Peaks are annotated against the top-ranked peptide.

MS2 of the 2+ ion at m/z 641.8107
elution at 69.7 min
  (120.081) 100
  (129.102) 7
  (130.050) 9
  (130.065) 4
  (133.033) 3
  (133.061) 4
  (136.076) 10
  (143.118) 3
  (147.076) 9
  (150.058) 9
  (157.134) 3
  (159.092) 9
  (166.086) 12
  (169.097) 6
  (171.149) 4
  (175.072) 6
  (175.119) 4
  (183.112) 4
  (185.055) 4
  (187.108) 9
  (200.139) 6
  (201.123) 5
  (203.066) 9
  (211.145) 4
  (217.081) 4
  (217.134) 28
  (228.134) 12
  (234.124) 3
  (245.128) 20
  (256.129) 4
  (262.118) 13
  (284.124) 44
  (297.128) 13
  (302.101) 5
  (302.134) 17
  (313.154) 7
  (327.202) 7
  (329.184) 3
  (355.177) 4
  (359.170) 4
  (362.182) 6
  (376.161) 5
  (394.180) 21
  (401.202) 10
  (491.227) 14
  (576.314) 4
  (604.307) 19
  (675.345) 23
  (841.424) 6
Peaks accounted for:
150.058: y1 +M
297.128: y2 +F
394.180: y3 +P
203.066: b2 +DS
302.134: b3 +V
401.202: b4 +V
185.055: b2-H2O
284.124: b3-H2O
175.072: a2
169.097: internal SV-H2O
187.108: internal SV
200.139: internal LN-CO
217.134: internal PF-CO
228.134: internal LN
234.124: internal NF-CO
245.128: internal PF
262.118: internal NF
327.202: internal VLN
359.170: internal FNP
376.161: internal NFN
120.081: F immonium
Best match: DSVVLNFNPFM
Posterior probability: 0.99
Elemental formula: C59H87N13O17S; Calculated monoisotopic mass: 1281.6064 Da; Mass error: +0.4 ppm; Intensity explained: 64%; Bond coverage: 6 of 10; From protein: Carnitine O-palmitoyltransferase 2, mitochondrial (Cpt2, P52825); Organism: Mus musculus; Specificity: one end was not made by the enzyme

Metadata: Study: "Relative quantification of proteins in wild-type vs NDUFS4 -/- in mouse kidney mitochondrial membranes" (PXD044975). Sample origin: Mus musculus. The protein sample was treated with trypsin for digestion. Setup: Q Exactive HF, HCD.